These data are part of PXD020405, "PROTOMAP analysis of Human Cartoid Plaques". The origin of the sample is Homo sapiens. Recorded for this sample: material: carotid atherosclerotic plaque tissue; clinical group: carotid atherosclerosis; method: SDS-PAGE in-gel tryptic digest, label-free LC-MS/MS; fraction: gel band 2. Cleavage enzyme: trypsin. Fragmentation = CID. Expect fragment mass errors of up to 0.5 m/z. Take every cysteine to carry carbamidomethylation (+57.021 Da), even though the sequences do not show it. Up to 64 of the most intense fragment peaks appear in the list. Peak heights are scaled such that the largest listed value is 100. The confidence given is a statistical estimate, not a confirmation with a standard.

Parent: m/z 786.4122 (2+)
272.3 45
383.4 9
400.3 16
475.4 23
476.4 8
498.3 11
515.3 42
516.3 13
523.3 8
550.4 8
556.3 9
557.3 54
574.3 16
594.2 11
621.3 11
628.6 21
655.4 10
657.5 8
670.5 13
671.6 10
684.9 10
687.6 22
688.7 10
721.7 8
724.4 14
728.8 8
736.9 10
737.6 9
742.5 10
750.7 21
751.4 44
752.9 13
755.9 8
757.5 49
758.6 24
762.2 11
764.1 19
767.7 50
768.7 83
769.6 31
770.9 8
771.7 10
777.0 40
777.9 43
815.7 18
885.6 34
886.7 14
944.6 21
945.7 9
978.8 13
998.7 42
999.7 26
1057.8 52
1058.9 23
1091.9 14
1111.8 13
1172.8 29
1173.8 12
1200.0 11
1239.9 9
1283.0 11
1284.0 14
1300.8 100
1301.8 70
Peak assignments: 272.3 = y2+, 400.3 = y3+, 515.3 = y4+, 628.6 = y5+, 757.5 = y6+, 885.6 = y7+, 998.7 = y8+, 1111.8 = y9+, 1239.9 = y10+, 574.3 = b5+, 687.6 = b6+, 815.7 = b7+, 944.6 = b8+, 1057.8 = b9+, 1172.8 = b10+, 1300.8 = b11+, 383.4 = y3-NH3+, 498.3 = y4-NH3+, 557.3 = b5-NH3+, 670.5 = b6-NH3+, 777.9 = precursor-H2O++, 516.3 = y4+ iso1, 688.7 = b6+ iso1, 758.6 = y6+ iso1, 886.7 = y7+ iso1, 945.7 = b8+ iso1, 999.7 = y8+ iso1, 1058.9 = b9+ iso1, 1173.8 = b10+ iso1, 1301.8 = b11+ iso1
ID: GFQQLLQELN[Deamidated]QPR
Estimated confidence: strong, 95%
Formula: C69H110N20O22
Mass error: -0.3 ppm
Intensity explained: 60%
Bond coverage: 9 of 12
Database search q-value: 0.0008
Taxon: Homo sapiens
Precursor neutral mass: 1570.810 Da